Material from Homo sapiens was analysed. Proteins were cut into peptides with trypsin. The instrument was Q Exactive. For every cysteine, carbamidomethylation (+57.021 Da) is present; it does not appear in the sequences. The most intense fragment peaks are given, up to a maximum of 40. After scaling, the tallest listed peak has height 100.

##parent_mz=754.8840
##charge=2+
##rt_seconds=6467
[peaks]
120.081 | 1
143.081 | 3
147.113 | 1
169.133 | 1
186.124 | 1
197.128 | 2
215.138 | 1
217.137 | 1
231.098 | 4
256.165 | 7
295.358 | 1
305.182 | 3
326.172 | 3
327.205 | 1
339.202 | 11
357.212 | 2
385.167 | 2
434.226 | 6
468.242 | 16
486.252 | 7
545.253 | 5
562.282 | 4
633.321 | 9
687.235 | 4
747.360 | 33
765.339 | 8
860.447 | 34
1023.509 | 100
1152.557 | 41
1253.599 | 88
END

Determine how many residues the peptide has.
13 residues.

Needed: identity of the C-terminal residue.
The residue is lysine (K).

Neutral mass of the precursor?
Multiplying (m/z − 1.00728) by 2 gives a neutral mass of 1507.753 Da.

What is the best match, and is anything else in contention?
[Carbamyl]-VITEYLNAQESAK (good, 85%); something unlisted (speculative, 15%)

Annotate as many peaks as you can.
147.11 is y1+ | 305.18 is y3+ | 434.23 is y4+ | 562.28 is y5+ | 633.32 is y6+ | 747.36 is y7+ | 860.45 is y8+ | 1023.51 is y9+ | 1152.56 is y10+ | 1253.60 is y11+ | 143.08 is b1+ | 256.17 is b2+ | 357.21 is b3+ | 486.25 is b4+ | 545.25 is y5-NH3+ | 339.20 is b3-H2O+ | 468.24 is b4-H2O+ | 197.13 is int(IT-H2O) | 215.14 is int(IT) | 231.10 is int(TE)

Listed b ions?
b1, b2, b3 and b4.

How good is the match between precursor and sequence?
m/z calculated: 754.8832. Resulting error: +1.1 ppm.

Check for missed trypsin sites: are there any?
None were missed.